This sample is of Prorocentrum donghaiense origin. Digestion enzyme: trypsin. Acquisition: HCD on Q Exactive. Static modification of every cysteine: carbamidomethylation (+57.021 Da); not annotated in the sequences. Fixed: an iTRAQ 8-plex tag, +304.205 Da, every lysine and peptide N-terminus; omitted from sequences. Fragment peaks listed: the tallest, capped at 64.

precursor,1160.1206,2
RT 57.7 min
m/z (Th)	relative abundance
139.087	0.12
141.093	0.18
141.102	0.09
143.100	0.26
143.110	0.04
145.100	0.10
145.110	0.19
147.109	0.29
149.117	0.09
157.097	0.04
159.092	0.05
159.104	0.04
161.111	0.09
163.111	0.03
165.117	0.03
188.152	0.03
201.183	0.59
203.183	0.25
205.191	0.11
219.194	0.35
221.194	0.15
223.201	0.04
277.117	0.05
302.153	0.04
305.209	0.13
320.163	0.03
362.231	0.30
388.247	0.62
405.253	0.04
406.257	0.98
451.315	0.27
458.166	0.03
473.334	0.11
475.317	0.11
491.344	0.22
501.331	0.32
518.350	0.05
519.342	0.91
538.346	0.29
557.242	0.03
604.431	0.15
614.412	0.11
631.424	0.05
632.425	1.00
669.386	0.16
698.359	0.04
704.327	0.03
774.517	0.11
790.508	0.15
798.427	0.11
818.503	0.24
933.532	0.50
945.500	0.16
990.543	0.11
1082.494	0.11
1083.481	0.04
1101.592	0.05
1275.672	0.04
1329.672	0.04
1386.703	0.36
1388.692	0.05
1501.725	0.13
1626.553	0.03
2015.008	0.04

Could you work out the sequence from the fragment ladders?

Precursor: m/z 1160.1206; charge: 2+; neutral mass: 2318.227 Da.

Reading the y ions from the C-terminus, with water plus a proton (19.018) as the start:
y1 451.315: +432.297 = K(+304.21)
y2 538.346: +87.031 = S
y3 669.386: +131.040 = M
y4 798.427: +129.041 = E
y5 945.500: +147.073 = F
y? 1101.592: +156.092 = a gap, perhaps R, or G + V
y? 1329.672: +228.080 = a gap, perhaps M + P, or N + N
y? 1386.703: +57.031 = G
y? 1501.725: +115.022 = a gap consistent with D
Remaining mass between the last y ion and MH+: 817.51 = an open gap

Starting from a proton (1.007), the b series reads from the N-terminus:
b1 406.257: +405.250 = T with the terminal +304.21
b2 519.342: +113.085 = L/I
b3 632.425: +113.083 = L/I
b4 818.503: +186.078 = W
b5 933.532: +115.029 = a gap consistent with D
b6 990.543: +57.011 = G
b? 1275.672: +285.129 = a gap, perhaps E + R, or V + W

Across the two ladders, b 1275.672 to the complement of y 1101.592: 57.02 = G
Across the two ladders, b 1275.672 to the complement of y 945.500: 99.07 = V

These steps get as far as TLLW[gap 115.029]G[gap 228.080]GVFEMSK, leaving the gaps open. L stands for leucine or isoleucine, which have the same mass.

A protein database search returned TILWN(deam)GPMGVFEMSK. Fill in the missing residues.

115.029 = N(deam) (calculated 115.027)
228.080 = PM (calculated 228.093)
The whole peptide comes to 2318.226 Da, against 2318.227 measured.

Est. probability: 0.99
Fragment ions: 157.097 internal GV | 159.092 Imm-W | 277.117 internal FE | 305.209 cleaved tag | 406.257 b1 | 451.315 y1 | 491.344 a2 | 501.331 b2-H2O | 519.342 b2 | 538.346 y2 | 604.431 a3 | 614.412 b3-H2O | 632.425 b3 | 669.386 y3 | 790.508 a4 | 798.427 y4 | 818.503 b4 | 933.532 b5 | 945.500 y5 | 990.543 b6 | 1101.592 y7 | 1275.672 b9 | 1329.672 y9 | 1386.703 y10 | 1501.725 y11